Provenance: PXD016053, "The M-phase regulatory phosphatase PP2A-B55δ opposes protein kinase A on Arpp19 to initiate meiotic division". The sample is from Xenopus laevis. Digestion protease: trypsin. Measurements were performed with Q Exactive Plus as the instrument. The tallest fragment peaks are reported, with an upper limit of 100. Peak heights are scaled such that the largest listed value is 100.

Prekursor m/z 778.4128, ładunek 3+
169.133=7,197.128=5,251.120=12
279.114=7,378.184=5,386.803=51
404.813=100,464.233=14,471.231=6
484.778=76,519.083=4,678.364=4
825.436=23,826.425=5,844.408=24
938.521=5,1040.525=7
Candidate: ASAKEDLEPVVQQLFTLSTEK [probable]
PTMs: none | Elemental formula: C103H169N25O36 | Calculated monoisotopic mass: 2332.2162 Da | Error: +0.2 ppm | Matched intensity: 23% | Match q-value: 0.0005 | Precursor neutral mass: 2332.217 Da | Stretches of unproven order: A1-E8, V11-Q13, T16-L17, S18-K21
Assigned peaks: b8+ = 844.408 | y7+ = 825.436 | y4+ = 464.233 | b10+ = 1040.525 | b9++ = 471.231 | y8+ = 938.521 | y6+ = 678.364